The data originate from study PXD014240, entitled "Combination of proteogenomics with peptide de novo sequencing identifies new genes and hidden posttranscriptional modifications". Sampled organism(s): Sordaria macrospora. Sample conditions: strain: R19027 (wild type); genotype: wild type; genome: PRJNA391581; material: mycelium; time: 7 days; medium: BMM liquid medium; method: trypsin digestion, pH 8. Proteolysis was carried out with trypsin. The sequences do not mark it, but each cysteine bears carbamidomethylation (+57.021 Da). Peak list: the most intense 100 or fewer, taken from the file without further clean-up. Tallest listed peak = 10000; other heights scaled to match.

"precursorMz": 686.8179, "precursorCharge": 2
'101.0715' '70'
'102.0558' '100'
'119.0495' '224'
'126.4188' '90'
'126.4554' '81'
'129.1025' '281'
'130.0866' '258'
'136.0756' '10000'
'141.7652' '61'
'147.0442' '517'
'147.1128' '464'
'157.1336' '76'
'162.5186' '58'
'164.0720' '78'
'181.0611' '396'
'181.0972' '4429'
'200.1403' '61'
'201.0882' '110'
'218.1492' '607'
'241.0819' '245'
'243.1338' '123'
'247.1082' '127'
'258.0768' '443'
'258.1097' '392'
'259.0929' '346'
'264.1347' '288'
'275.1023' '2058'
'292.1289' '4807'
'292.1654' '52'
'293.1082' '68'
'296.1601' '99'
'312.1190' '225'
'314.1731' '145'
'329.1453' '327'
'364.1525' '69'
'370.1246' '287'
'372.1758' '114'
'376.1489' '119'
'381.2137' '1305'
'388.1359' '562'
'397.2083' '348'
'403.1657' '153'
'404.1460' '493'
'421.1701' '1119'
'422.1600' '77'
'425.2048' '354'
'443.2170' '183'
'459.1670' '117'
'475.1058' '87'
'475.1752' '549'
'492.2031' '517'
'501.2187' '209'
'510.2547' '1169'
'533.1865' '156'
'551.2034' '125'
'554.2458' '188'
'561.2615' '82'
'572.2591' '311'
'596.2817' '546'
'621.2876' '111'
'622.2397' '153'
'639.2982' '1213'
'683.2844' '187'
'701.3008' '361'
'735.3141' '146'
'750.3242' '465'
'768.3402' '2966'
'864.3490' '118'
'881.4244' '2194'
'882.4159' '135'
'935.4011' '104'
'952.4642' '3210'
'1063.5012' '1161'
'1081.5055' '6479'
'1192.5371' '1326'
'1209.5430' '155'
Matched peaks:
ion	m/z
imm. Y	136.0756
y9	1081.5055
b2	292.1289
y8	952.4642
y6	768.3402
y7	881.4244
b2-NH3	275.1023
y10-NH3	1192.5371
y3	381.2137
y5	639.2982
y4	510.2547
y9-H2O	1063.5012
b3	421.1701
y2	218.1492
int. EEE	388.1359
y10-H2O²⁺	596.2817
b4	492.2031
b3-NH3	404.1460
y6-H2O	750.3242
y1	147.1128
int. QE	258.1097
int. EE	259.0929
int. QEA	329.1453
a2	264.1347
int. EEE-H2O	370.1246
y1-H2O	129.1025
y1-NH3	130.0866
int. EE-H2O	241.0819
int. IEEE	501.2187
b3-H2O	403.1657
int. EAI	314.1731
int. IE	243.1338
int. IEE	372.1758
y5-H2O	621.2876
int. EA	201.0882
imm. E	102.0558
int. EAI-H2O	296.1601
imm. Q	101.0715
int. EYA	364.1525
y2-H2O	200.1403
Sequences that fit: {"YQEAIEEEYAK": "near certain, 99%"}
Modified residues: none; Elemental formula: C61H89N13O23; Calculated monoisotopic mass: 1371.6194 Da; Precursor error: +1.3 ppm; Matched intensity: 81%; Protein: RPEL repeat protein (SMACR_07386, A0A8S8ZGV9); Protein positions: 106-116; Neutral mass: 1371.621 Da